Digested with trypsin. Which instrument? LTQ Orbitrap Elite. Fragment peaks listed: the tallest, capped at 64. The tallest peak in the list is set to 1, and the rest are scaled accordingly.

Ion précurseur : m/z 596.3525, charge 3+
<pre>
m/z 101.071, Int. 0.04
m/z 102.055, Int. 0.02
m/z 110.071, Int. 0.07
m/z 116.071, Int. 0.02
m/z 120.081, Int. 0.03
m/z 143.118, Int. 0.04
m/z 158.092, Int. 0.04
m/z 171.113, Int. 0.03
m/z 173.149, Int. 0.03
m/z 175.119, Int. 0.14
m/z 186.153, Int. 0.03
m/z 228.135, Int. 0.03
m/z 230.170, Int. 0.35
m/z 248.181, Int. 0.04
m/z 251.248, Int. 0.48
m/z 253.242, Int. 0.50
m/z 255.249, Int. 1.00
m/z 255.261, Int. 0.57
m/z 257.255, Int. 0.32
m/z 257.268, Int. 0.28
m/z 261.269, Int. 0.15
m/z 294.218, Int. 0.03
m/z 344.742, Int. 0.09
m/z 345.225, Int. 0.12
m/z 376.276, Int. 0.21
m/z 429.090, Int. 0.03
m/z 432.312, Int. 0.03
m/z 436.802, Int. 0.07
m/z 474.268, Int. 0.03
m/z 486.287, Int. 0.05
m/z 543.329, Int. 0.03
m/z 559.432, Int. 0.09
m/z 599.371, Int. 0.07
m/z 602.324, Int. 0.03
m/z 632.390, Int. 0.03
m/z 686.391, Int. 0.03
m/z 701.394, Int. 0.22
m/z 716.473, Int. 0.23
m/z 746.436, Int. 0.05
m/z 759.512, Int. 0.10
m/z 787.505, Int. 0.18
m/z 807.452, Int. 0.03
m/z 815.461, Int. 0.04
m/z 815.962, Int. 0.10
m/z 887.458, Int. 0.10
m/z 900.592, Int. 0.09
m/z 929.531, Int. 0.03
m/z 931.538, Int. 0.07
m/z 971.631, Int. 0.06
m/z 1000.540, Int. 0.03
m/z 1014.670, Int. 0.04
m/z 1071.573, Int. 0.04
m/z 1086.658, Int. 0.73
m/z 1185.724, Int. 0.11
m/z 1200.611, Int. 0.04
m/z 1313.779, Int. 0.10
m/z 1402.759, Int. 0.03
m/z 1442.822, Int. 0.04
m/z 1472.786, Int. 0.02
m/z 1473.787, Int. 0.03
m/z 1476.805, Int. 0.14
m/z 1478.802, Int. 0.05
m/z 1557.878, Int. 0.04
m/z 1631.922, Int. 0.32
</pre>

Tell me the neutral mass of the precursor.
Computed: 1786.036 Da. Method: (m/z − 1.00728) × 3.

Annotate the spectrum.
Imm-Q at 101.071; Imm-E at 102.055; y1-NH3 at 158.092; y1 at 175.119; intact tag at 230.170; b1++ at 294.218; y3 at 345.225; y4 at 474.268; a1 at 559.432; y5 at 602.324; y6 at 701.394; b2 at 716.473; a3 at 759.512; b3 at 787.505; y8 at 887.458; b4 at 900.592; b5 at 971.631; y9 at 1000.540; y10 at 1071.573; b6 at 1086.658; b7 at 1185.724; y11 at 1200.611; b8 at 1313.779; b9 at 1442.822

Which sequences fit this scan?
(tmt)-K(tmt)EAIADVQEGIR
Estimated confidence: 0.99

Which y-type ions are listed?
y1, y3, y4, y5, y6, y8, y9, y10 and y11.